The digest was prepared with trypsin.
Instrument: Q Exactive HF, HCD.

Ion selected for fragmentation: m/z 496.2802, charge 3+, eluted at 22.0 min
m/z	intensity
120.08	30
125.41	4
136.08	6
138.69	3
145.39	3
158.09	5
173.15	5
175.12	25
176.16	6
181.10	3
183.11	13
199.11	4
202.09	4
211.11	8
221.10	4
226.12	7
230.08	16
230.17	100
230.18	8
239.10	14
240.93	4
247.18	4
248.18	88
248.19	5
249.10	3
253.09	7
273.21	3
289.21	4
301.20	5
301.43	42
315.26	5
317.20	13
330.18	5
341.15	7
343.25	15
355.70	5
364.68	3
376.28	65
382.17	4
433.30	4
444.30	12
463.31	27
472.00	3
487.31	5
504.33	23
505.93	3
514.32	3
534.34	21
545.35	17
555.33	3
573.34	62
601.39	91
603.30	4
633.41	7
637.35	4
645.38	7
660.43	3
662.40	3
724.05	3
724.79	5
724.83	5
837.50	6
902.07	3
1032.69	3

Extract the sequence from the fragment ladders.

The precursor at m/z 496.2802 with charge 3+ has a neutral mass of 1485.819 Da.

y ions in order from the C-terminus, measured from water plus a proton (19.018):
y1 376.28: +357.26 = K(+229.16)
y2 463.31: +87.03 = S
y3 534.34: +71.03 = A
y4 662.40: +128.06 = Q
From the final y ion to the full peptide (MH+): 824.43 = unidentified residues

b ions read from the N-terminal end; the starting point is a proton (1.007):
b1 343.25: +342.24 = L/I with the terminal +229.16
b2 444.30: +101.05 = T
b3 573.34: +129.04 = E

b 573.34 plus y 662.40 differs from the neutral mass plus two protons by 252.09 = a gap consistent with D + H

Result: (+229.16)-LTE[252.09 Da]QASK(+229.16), incomplete where a mass is shown. Mass does not tell L from I, so L stands for either.

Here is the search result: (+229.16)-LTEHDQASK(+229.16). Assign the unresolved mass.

HD weighs 252.086, for the gap of 252.09.
Its calculated mass is 1485.819 Da, and the precursor gives 1485.819.

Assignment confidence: 99%
Ion assignments:
230.17 → intact tag
315.26 → a1
343.25 → b1
355.70 → b4++
376.28 → y1
444.30 → b2
463.31 → y2
534.34 → y3
545.35 → a3
555.33 → b3-H2O
573.34 → b3
645.38 → y4-NH3
662.40 → y4